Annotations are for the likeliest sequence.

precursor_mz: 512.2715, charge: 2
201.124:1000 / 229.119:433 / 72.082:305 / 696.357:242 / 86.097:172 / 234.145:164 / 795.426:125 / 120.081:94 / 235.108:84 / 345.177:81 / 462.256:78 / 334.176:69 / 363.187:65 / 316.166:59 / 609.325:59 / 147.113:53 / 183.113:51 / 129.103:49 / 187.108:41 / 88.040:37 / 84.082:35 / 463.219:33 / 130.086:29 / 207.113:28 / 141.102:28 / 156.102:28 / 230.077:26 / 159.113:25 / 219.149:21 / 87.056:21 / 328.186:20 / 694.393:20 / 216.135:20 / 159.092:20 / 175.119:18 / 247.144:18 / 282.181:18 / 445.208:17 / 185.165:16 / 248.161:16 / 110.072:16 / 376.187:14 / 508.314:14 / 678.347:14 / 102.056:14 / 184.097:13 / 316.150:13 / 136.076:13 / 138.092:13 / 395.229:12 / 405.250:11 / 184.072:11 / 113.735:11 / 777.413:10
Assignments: {"72.082": "Imm-V", "84.082": "Imm-K-NH3", "86.097": "Imm-L/I", "88.040": "a1", "102.056": "Imm-E", "120.081": "Imm-F", "129.103": "y1-H2O", "130.086": "y1-NH3", "147.113": "y1", "159.113": "int. VS-CO", "187.108": "int. VS", "201.124": "a2", "207.113": "int. SF-CO", "216.135": "y2-H2O", "219.149": "int. FV-CO", "229.119": "b2", "234.145": "y2", "235.108": "int. SF", "247.144": "int. FV", "316.150": "int. VES", "316.166": "int. VSF-H2O", "328.186": "b3", "334.176": "int. VSF", "345.177": "y3-H2O", "363.187": "y3", "376.187": "int. FVE", "462.256": "y4", "463.219": "int. SFVE", "609.325": "y5", "678.347": "y6-H2O", "696.357": "y6", "777.413": "y7-H2O", "795.426": "y7"}
Plausible peptides:
1) DLVSFVESK	99%
Modifications: none; Molecular formula: C46H74N10O16; Cleavages seen: 7 of 8; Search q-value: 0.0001; Observed mass: 1022.528 Da; Order not shown by the fragments: D1-L2

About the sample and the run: Digestion was done with trypsin. The experiment used Q Exactive as its mass spectrometer.